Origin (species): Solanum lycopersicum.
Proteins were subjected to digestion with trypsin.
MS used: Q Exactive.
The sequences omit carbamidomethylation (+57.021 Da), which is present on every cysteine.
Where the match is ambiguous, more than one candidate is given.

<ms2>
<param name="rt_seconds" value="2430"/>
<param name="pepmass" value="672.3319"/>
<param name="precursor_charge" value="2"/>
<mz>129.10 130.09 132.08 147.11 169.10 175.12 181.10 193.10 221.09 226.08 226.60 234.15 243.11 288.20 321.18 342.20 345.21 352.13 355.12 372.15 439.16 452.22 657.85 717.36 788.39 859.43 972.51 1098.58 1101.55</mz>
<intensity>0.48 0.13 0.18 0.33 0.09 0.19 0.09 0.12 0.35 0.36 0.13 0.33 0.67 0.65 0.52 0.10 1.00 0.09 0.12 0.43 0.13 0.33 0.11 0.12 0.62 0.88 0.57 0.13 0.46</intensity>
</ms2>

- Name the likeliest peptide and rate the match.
  1. NQELAAENADLR (99%)

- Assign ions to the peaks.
  y8 = 859.43; b2 = 243.11; y2 = 288.20; y7 = 788.39; y9 = 972.51; y10 = 1101.55; b3 = 372.15; b2-NH3 = 226.08; y1 = 175.12; b3-NH3 = 355.12; y6 = 717.36